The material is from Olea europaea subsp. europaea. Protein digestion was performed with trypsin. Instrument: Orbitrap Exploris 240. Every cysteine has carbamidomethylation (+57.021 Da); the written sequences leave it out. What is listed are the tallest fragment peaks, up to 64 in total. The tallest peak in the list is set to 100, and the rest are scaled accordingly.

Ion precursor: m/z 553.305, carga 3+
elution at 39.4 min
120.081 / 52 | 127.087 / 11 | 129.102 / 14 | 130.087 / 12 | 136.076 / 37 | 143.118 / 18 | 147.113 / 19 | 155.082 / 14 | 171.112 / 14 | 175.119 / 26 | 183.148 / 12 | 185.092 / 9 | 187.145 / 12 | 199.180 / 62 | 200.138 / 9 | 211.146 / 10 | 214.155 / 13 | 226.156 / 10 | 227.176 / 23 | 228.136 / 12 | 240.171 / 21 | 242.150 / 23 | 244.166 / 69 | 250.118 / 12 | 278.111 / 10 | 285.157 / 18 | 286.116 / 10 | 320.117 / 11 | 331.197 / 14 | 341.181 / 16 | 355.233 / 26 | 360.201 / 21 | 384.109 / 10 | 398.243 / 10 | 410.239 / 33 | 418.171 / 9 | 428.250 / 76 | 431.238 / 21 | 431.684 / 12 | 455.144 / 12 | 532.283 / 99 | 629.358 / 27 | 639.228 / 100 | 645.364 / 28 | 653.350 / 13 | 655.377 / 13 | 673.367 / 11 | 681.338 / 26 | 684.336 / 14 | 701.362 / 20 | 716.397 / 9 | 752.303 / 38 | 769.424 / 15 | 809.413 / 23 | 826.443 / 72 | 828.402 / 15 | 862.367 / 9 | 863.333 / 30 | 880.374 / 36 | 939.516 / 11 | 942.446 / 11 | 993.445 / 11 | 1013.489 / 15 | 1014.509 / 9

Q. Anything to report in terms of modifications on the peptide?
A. No, none.

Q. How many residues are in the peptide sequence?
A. It contains 16 residues.

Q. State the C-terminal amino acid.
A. K = lysine.

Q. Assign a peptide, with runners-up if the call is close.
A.
  IGINYGTIGNNLPSPK - 99%

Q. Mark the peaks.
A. y1-H2O = 129.102; y1-NH3 = 130.087; immonium Y = 136.076; a2 = 143.118; y1 = 147.113; b2 = 171.112; y2-H2O = 226.156; y2 = 244.166; int(GIN) = 285.157; int(GNN) = 286.116; y3 = 331.197; b4 = 398.243; y4-H2O = 410.239; y4 = 428.250; y6 = 655.377; b7-H2O = 701.362; y7 = 769.424; y8-NH3 = 809.413; y8 = 826.443; y9 = 939.516

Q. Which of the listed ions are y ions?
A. y1, y2, y3, y4, y6, y7, y8 and y9.

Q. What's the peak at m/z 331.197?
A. m/z 331.197 corresponds to y3, i.e. the last 3 residues (SPK), charge 1+.

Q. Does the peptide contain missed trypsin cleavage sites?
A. None were missed.